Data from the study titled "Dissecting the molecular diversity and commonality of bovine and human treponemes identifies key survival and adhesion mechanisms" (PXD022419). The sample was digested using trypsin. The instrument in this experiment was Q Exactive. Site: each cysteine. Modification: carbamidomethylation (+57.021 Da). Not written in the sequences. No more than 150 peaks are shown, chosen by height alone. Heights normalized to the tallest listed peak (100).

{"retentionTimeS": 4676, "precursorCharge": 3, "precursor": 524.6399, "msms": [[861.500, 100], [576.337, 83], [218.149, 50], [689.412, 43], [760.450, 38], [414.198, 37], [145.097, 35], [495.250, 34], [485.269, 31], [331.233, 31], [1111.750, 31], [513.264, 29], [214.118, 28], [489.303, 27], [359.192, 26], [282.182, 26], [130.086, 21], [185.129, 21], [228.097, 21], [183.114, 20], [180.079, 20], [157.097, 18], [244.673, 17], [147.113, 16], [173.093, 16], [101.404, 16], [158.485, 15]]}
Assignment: VGGLADVVTALSSALAK
Match confidence: 99%
Modifications: none
Chemical formula: C69H122N18O23
Error: +3.1 ppm
Matched intensity: 76%
From protein: Glycogen synthase (glgA, S6A4N1)
Residues: 16-32
Residues whose order the peaks leave open: V1-G2, L4-D6, S13-A14
Labelled peaks: 147.113 y1, 218.149 y2, 331.233 y3, 489.303 y5, 576.337 y6, 689.412 y7, 760.450 y8, 861.500 y9, 157.097 b2, 214.118 b3, 513.264 b6, 130.086 y1-NH3, 495.250 b6-H2O, 485.269 a6, 145.097 int. TA-CO, 173.093 int. TA, 185.129 int. LA, 359.192 int. ALSS